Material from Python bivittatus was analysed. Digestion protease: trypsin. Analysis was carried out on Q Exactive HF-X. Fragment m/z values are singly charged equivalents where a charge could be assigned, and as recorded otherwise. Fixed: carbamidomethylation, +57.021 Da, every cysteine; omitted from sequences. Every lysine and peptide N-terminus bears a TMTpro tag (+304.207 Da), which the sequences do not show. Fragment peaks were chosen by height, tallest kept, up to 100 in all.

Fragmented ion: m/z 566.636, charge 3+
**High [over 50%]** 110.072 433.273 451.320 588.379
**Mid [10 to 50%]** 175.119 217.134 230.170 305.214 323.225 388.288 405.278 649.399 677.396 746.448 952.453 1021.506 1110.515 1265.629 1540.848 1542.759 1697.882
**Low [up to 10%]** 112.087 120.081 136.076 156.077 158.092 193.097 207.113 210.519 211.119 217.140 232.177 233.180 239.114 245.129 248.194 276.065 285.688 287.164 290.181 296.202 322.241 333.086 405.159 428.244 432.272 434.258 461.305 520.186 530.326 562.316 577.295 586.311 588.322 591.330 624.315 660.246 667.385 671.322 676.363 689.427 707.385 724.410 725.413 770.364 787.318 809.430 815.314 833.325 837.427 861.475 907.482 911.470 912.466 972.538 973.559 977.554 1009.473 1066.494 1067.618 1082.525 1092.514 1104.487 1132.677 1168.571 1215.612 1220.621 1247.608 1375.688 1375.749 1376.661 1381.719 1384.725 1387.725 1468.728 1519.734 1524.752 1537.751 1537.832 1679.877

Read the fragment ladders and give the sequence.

Charge 3+ and m/z 566.636 put the neutral mass of the precursor at 1696.886 Da.

y ladder, read from the C-terminal end, beginning with water plus a proton (19.018):
y1 451.320: +432.302 = K(+304.21)
y2 588.379: +137.059 = H
y3 689.427: +101.048 = T
y4 746.448: +57.021 = G
y5 861.475: +115.027 = D
y6 1021.506: +160.031 = C(+57.02)
y7 1168.571: +147.065 = F
y8 1265.629: +97.058 = P
From the last y ion to the whole peptide (MH+): 432.26 = Q with the terminal +304.21

The b-ion series, read from the N-terminus, with a start of 1.007 (one proton):
b1 433.273: +432.266 = Q with the terminal +304.21
b2 530.326: +97.053 = P
b3 677.396: +147.070 = F
b4 837.427: +160.031 = C(+57.02)
b5 952.453: +115.026 = D
b6 1009.473: +57.020 = G
b7 1110.515: +101.042 = T
Between the last b ion and the whole peptide (MH+ - H2O): 569.37 = a gap that may be H + K(+304.21) (this step gives no order)

For the matched peptide, QPFCDGTHK, the calculated mass is 1696.885 Da.

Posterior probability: 0.99
Assigned peaks: 110.072: immonium H; 120.081: immonium F; 211.119: TH-CO internal; 217.134: PF-CO internal; 239.114: TH internal; 245.129: PF internal; 276.065: CD internal; 305.214: intact tag; 333.086: CDG internal; 405.159: PFC internal; 405.278: a1; 433.273: b1; 451.320: y1; 520.186: PFCD internal; 530.326: b2; 588.379: y2; 624.315: y8-H2O 2+; 649.399: a3; 677.396: b3; 689.427: y3; 746.448: y4; 809.430: a4; 837.427: b4; 861.475: y5; 952.453: b5; 1009.473: b6; 1021.506: y6; 1082.525: a7; 1092.514: b7-H2O; 1110.515: b7; 1168.571: y7; 1247.608: y8-H2O; 1265.629: y8; 1697.882: precursor